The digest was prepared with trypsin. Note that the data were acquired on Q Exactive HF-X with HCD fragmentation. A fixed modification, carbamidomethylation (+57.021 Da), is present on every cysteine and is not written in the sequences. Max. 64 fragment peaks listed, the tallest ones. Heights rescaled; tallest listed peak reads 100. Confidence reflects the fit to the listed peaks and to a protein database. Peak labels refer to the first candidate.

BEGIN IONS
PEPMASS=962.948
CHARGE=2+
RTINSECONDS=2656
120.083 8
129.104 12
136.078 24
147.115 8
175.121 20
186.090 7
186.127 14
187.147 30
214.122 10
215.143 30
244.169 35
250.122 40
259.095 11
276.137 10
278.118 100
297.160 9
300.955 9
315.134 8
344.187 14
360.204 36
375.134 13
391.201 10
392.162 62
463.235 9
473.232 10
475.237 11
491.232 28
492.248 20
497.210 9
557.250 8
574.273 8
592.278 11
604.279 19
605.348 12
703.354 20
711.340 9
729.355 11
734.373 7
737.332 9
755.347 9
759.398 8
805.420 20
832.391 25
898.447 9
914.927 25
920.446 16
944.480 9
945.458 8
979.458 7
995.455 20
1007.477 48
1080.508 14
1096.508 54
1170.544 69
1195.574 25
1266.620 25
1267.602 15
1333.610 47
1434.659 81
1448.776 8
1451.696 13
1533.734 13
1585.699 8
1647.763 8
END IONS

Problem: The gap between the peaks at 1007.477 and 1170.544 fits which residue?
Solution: Taking the difference yields 163.067, in agreement with tyrosine (Y), residue mass 163.063.

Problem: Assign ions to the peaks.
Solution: {"b2": 278.118, "y12": 1434.659, "y10": 1170.544, "b3": 392.162, "y9": 1007.477, "y11": 1333.610, "a2": 250.122, "int(IT)": 215.143, "int(IT-CO)": 187.147, "b4": 491.232, "immonium Y": 136.078, "y1": 175.121, "y4": 492.248, "y7": 805.420, "y8": 920.446, "int(EIT)": 344.187, "int(NV-CO)": 186.127, "y13": 1533.734, "b3-NH3": 375.134, "b5": 592.278, "int(NV)": 214.122, "y3": 391.201, "b6": 755.347, "b6-H2O": 737.332, "a4": 463.235, "b5-H2O": 574.273, "y14": 1647.763, "y6": 734.373}

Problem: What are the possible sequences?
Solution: NYNVTYYSDAEITSER
Match probability: 99%
Other candidates: none